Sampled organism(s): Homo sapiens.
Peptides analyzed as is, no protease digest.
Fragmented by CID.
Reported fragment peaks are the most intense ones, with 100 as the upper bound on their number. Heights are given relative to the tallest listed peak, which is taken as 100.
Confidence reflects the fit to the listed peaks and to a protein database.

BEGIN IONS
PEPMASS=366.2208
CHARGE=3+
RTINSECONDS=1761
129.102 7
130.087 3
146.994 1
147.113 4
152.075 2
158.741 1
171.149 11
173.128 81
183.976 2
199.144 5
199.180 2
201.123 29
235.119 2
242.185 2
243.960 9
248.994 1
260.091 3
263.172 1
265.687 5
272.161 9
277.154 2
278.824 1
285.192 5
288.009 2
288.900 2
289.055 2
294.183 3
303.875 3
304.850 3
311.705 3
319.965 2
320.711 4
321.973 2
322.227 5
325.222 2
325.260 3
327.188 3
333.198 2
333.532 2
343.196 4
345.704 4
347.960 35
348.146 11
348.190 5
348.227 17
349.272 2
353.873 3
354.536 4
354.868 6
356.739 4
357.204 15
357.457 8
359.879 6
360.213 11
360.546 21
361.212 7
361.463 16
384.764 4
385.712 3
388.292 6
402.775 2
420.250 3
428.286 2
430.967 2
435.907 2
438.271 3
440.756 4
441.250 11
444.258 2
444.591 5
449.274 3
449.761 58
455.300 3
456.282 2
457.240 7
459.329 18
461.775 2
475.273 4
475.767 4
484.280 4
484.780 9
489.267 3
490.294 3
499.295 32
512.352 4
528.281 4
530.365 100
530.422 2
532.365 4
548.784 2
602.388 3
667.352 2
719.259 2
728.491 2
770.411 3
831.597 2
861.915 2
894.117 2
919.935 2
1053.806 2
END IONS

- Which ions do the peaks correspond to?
  147.113	y1 +K
294.183	y2 +F
457.240	y3 +Y
528.281	y4 +A
770.411	y6 +NK
385.712	y6++
449.761	y7++ +K
499.295	y8++ +V
333.198	y8+++
199.144	b2 +VV
285.192	b5++ +KNK
320.711	b6++ +A
129.102	y1-H2O
130.087	y1-NH3
277.154	y2-NH3
441.250	y7-NH3++
311.705	b6-H2O++
171.149	a2
360.546	precursor-NH3+++
333.532	y8+++ isotope

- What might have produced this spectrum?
  VVKNKAYFK (confidence 0.99)